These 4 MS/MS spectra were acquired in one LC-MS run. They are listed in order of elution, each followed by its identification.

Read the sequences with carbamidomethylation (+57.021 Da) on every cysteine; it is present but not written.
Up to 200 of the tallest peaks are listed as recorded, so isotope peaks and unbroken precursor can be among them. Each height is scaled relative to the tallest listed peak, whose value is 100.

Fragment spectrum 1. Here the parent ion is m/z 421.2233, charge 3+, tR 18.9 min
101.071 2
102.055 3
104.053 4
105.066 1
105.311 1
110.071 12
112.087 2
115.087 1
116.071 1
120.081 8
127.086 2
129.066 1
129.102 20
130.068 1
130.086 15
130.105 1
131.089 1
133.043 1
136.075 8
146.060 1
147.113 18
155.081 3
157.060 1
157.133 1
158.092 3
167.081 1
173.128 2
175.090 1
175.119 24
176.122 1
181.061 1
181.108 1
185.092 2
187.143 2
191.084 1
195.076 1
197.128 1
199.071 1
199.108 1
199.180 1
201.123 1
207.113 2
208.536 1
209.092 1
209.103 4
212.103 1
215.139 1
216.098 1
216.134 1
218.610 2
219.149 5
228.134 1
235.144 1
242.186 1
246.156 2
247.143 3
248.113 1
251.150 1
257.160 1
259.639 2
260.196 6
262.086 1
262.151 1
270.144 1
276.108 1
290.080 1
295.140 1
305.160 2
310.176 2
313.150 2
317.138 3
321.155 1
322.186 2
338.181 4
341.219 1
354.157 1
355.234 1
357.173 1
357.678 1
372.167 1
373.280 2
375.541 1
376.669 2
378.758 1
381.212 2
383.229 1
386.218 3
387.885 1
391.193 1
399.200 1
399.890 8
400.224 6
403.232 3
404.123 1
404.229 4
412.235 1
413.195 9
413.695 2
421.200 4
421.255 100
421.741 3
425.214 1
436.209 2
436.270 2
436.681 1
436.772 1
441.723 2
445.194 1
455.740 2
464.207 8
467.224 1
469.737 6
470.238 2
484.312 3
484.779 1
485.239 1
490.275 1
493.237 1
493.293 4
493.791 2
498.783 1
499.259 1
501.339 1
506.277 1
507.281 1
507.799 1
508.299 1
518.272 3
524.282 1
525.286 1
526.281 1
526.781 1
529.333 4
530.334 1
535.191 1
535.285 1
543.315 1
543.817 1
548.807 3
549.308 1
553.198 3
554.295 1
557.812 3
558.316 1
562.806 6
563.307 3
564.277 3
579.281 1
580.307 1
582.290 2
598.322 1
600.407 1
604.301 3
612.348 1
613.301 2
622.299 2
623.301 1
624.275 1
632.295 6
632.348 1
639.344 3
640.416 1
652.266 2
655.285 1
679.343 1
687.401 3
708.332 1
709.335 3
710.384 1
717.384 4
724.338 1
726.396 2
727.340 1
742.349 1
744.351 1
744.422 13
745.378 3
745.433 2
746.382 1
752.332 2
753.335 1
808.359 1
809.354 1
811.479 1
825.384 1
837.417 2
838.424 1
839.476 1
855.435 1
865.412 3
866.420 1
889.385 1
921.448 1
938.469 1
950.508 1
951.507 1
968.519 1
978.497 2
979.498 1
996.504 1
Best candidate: M(+15.99)ENDRVQLLK (confidence 99%)
Calculated mass: 1260.6496 Da; Explained intensity: 22%; Residues the ladder does not order: none
Annotation: 147.113: y1 +K, 260.196: y2 +L, 373.280: y3 +L, 187.143: y3^2, 501.339: y4 +Q, 600.407: y5 +V, 378.758: y6^2 +R, 436.270: y7^2 +D, 493.293: y8^2 +N, 557.812: y9^2 +E, 889.385: b7, 445.194: b7^2, 129.102: y1-18, 130.086: y1-17, 242.186: y2-18, 484.312: y4-17, 484.779: y8-17^2, 548.807: y9-18^2, 825.384: b7-64, 436.681: b7-17^2, 938.469: b8-64, 399.890: prec-64^3, 101.071: imm(Q), 102.055: imm(E), 104.053: imm(M), 112.087: imm(R-17), 130.105: y1-18 isotope, 131.089: y1-17 isotope, 400.224: prec-64^3 isotope, 436.772: y7^2 isotope, 493.791: y8^2 isotope, 549.308: y9-18^2 isotope, 558.316: y9^2 isotope

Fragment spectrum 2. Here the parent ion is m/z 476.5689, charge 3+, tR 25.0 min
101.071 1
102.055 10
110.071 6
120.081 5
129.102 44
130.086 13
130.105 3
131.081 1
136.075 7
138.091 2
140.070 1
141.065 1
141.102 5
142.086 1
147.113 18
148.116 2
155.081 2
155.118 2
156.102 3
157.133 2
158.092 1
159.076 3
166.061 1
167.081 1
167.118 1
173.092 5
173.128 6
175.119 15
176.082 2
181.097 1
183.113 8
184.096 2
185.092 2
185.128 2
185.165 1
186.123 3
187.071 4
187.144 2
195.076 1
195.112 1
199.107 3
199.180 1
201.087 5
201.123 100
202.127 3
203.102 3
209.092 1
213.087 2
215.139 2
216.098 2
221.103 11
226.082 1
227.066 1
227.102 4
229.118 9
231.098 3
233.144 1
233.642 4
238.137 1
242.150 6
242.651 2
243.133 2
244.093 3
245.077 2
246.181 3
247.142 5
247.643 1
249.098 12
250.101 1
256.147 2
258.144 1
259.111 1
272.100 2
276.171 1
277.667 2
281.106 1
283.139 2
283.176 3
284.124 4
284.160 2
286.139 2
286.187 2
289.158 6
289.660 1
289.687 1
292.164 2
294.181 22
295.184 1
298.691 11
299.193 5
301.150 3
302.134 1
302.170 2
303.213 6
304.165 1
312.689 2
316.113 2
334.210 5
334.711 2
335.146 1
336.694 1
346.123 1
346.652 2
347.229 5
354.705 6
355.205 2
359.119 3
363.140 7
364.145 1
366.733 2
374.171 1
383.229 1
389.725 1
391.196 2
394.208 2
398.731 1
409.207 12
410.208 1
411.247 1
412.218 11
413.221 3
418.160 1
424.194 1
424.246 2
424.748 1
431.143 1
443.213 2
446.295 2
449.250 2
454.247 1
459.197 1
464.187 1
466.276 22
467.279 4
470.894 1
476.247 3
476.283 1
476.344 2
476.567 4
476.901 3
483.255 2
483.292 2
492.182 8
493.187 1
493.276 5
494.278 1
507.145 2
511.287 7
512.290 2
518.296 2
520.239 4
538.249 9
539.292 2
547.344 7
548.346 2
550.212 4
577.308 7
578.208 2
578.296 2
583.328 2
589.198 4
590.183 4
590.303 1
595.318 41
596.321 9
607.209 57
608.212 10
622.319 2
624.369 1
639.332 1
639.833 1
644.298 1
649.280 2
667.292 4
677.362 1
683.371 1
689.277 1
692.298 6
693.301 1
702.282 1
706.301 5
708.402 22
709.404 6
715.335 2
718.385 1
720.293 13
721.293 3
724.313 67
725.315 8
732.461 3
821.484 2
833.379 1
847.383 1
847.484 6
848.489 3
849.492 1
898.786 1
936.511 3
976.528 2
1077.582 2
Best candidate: (-17.03)-QHNEDILEYKR (confidence 99%)
Calculated mass: 1426.6841 Da; Explained intensity: 35%; Residues the ladder does not order: Q1-H2
Annotation: 175.119: y1 +R, 303.213: y2 +K, 466.276: y3 +Y, 233.642: y3^2, 595.318: y4 +E, 708.402: y5 +L, 354.705: y5^2, 821.484: y6 +I, 411.247: y6^2, 936.511: y7 +D, 590.303: y9^2 +NE, 249.098: b2 +(-17.03)-QH, 363.140: b3 +N, 492.182: b4 +E, 607.209: b5 +D, 720.293: b6 +I, 833.379: b7 +L, 158.092: y1-17, 286.187: y2-17, 449.250: y3-17, 577.308: y4-18, 578.296: y4-17, 289.158: y4-18^2, 589.198: b5-18, 590.183: b5-17, 702.282: b6-18, 221.103: a2, 335.146: a3, 464.187: a4, 692.298: a6, 470.894: prec-17^3, 476.567: prec^3, 359.119: int NED, 101.071: imm(Q), 102.055: imm(E), 110.071: imm(H), 136.075: imm(Y), 250.101: b2 isotope, 289.660: y4-18^2 isotope, 355.205: y5^2 isotope, 364.145: b3 isotope, 467.279: y3 isotope, 476.901: prec^3 isotope, 493.187: b4 isotope, 596.321: y4 isotope, 608.212: b5 isotope, 693.301: a6 isotope, 709.404: y5 isotope, 721.293: b6 isotope

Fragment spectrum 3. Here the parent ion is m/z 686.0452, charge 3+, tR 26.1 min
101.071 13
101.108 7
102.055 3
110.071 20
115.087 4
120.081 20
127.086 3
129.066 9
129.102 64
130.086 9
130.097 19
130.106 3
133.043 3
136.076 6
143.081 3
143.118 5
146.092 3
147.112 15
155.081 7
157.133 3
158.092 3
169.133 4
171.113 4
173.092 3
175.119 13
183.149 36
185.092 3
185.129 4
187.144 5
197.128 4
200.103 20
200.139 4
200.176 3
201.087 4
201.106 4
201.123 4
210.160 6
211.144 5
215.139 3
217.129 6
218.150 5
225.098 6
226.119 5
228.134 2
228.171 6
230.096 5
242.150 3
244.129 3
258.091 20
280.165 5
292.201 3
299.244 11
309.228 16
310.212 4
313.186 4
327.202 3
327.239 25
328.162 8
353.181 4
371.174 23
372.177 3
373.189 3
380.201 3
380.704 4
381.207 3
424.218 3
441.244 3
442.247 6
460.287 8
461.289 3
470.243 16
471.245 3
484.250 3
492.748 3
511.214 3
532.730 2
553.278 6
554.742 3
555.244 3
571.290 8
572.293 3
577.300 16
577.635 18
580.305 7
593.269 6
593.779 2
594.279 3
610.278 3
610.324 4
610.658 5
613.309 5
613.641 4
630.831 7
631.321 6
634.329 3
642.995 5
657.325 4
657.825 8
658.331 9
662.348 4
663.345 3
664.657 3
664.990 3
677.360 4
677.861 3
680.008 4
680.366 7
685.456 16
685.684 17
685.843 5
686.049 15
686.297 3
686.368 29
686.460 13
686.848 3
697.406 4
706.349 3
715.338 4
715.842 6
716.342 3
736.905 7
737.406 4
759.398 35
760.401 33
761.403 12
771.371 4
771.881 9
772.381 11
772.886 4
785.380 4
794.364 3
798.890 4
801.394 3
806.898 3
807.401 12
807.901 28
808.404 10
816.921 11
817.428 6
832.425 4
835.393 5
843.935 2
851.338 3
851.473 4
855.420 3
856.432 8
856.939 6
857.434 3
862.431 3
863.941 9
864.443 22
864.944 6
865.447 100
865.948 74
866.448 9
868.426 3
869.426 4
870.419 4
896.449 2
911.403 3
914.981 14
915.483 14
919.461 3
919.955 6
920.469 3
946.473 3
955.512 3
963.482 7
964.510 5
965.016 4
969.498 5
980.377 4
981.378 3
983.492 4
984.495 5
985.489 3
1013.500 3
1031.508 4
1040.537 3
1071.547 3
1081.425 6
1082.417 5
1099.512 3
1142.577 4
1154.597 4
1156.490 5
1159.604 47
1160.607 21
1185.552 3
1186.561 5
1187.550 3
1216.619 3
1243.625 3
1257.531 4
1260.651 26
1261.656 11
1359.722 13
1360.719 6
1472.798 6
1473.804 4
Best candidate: KVVPCLVTPVTGRENSTAK (confidence 99%)
Calculated mass: 2055.1147 Da; Explained intensity: 45%; Residues the ladder does not order: P9-V10, G12-T17
Annotation: 147.112: y1 +K, 218.150: y2 +A, 862.431: y8, 963.482: y9 +T, 1159.604: y11 +PV, 580.305: y11^2, 1260.651: y12 +T, 630.831: y12^2, 1359.722: y13 +V, 680.366: y13^2, 1472.798: y14 +L, 736.905: y14^2, 816.921: y15^2 +C, 865.447: y16^2 +P, 577.300: y16^3, 914.981: y17^2 +V, 610.324: y17^3, 964.510: y18^2 +V, 228.171: b2 +KV, 327.239: b3 +V, 697.406: b6 +PCL, 955.512: b18^2, 129.102: y1-18, 130.086: y1-17, 200.139: y2-18, 201.123: y2-17, 1142.577: y11-17, 1243.625: y12-17, 210.160: b2-18, 211.144: b2-17, 309.228: b3-18, 310.212: b3-17, 101.108: a1, 200.176: a2, 299.244: a3, 686.049: prec^3, 371.174: int PCL, 373.189: int CLV, 470.243: int VPCL, 571.290: int PCLVT, 102.055: imm(E), 133.043: imm(C(cam)), 130.106: y1-18 isotope, 372.177: int PCL isotope, 471.245: int VPCL isotope, 572.293: int PCLVT isotope, 577.635: y16^3 isotope, 610.658: y17^3 isotope, 737.406: y14^2 isotope, 817.428: y15^2 isotope, 865.948: y16^2 isotope, 866.448: y16^2 2nd isotope, 915.483: y17^2 isotope, 965.016: y18^2 isotope, 1160.607: y11 isotope, 1261.656: y12 isotope, 1360.719: y13 isotope, 1473.804: y14 isotope

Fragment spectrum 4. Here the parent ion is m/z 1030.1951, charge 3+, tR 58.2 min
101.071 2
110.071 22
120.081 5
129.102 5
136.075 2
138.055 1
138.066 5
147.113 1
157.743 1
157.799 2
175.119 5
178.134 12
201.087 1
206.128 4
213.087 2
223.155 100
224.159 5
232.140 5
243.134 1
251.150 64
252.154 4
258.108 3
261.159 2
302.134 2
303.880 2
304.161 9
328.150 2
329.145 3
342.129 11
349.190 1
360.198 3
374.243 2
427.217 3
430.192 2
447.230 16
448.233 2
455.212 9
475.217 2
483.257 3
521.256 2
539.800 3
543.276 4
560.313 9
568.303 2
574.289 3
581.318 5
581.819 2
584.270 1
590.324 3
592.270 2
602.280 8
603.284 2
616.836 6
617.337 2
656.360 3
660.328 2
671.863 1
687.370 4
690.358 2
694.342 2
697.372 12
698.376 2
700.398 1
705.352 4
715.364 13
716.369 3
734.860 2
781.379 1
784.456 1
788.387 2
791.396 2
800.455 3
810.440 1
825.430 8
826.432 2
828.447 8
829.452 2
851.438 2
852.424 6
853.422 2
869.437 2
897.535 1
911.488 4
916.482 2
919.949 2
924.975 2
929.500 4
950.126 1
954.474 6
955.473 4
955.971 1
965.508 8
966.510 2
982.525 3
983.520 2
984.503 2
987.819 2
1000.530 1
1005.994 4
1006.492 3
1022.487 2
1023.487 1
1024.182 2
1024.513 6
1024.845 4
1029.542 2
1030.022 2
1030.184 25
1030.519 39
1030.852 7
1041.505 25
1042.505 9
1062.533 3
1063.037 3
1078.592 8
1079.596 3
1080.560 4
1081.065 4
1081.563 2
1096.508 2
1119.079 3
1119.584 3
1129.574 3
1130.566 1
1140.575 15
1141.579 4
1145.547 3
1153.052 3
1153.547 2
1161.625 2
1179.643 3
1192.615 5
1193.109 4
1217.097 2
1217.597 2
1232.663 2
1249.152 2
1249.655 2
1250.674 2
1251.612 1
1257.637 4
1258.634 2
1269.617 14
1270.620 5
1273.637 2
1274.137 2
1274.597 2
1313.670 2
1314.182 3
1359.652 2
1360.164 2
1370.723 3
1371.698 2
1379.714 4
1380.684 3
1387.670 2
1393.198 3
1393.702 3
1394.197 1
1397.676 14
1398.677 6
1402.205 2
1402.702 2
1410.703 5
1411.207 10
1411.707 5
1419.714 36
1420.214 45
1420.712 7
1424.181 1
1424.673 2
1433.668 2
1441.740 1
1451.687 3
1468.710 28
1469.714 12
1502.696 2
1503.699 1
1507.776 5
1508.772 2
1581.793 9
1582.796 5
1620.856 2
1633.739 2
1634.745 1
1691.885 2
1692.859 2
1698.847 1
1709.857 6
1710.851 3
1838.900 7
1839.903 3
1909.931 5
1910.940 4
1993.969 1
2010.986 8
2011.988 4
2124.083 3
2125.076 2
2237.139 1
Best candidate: HIPDEIFLLTAEQIAQEVSEQHLSQGR (confidence 99%)
Calculated mass: 3087.5625 Da; Explained intensity: 74%; Residues the ladder does not order: P3-D4
Annotation: 175.119: y1 +R, 232.140: y2 +G, 360.198: y3 +Q, 447.230: y4 +S, 560.313: y5 +L, 697.372: y6 +H, 349.190: y6^2, 825.430: y7 +Q, 954.474: y8 +E, 1041.505: y9 +S, 521.256: y9^2, 1140.575: y10 +V, 1269.617: y11 +E, 1397.676: y12 +Q, 1468.710: y13 +A, 734.860: y13^2, 1581.793: y14 +I, 791.396: y14^2, 1709.857: y15 +Q, 1838.900: y16 +E, 919.949: y16^2, 1909.931: y17 +A, 2010.986: y18 +T, 1005.994: y18^2, 2124.083: y19 +L, 1062.533: y19^2, 2237.139: y20 +L, 1119.079: y20^2, 1192.615: y21^2 +F, 1249.152: y22^2 +I, 1313.670: y23^2 +E, 1419.714: y25^2 +PD, 984.503: y26^3 +I, 251.150: b2 +HI, 592.270: b5 +PDE, 705.352: b6 +I, 852.424: b7 +F, 965.508: b8 +L, 483.257: b8^2, 1078.592: b9 +L, 539.800: b9^2, 1179.643: b10 +T, 590.324: b10^2, 1250.674: b11 +A, 1379.714: b12 +E, 690.358: b12^2, 1507.776: b13 +Q, 1620.856: b14 +I, 1691.885: b15 +A, 1251.612: y11-18, 1451.687: y13-17, 1993.969: y18-17, 1410.703: y25-18^2, 1411.207: y25-17^2, 1161.625: b10-18, 581.318: b10-18^2, 1232.663: b11-18, 616.836: b11-18^2, 223.155: a2, 1024.182: prec-18^3, 1024.513: prec-17^3, 201.087: int AE, 213.087: int PD, 243.134: int EI, 258.108: int EQ, 261.159: int IF, 302.134: int TAE, 329.145: int AEQ, 342.129: int PDE, 374.243: int IFL, 430.192: int TAEQ, 455.212: int IPDE, 602.280: int PDEIF, 715.364: int PDEIFL, 101.071: imm(Q), 110.071: imm(H), 120.081: imm(F), 224.159: a2 isotope, 252.154: b2 isotope, 448.233: y4 isotope, 581.819: b10-18^2 isotope, 603.284: int PDEIF isotope, 617.337: b11-18^2 isotope, 698.376: y6 isotope, 716.369: int PDEIFL isotope, 826.432: y7 isotope, 853.422: b7 isotope, 955.473: y8 isotope, 966.510: b8 isotope, 1006.492: y18^2 isotope, 1024.845: prec-17^3 isotope, 1042.505: y9 isotope, 1063.037: y19^2 isotope, 1079.596: b9 isotope, 1119.584: y20^2 isotope, 1141.579: y10 isotope, 1193.109: y21^2 isotope, 1249.655: y22^2 isotope, 1270.620: y11 isotope, 1314.182: y23^2 isotope, 1398.677: y12 isotope, 1411.707: y25-17^2 isotope, 1420.214: y25^2 isotope, 1420.712: y25^2 2nd isotope, 1469.714: y13 isotope, 1508.772: b13 isotope, 1582.796: y14 isotope, 1710.851: y15 isotope, 1839.903: y16 isotope, 1910.940: y17 isotope, 2011.988: y18 isotope, 2125.076: y19 isotope

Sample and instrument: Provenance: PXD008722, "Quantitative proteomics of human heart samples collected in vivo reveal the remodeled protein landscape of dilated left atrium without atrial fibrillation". The sample derives from Homo sapiens. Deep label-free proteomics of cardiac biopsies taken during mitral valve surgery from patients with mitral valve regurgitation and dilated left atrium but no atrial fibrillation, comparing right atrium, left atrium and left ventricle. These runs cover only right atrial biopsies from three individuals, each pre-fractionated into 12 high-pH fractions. The sample: material: right atrium biopsy; clinical group: mitral valve regurgitation; fraction: 4. Digestion: trypsin. MS/MS on Q Exactive, fragmentation by HCD.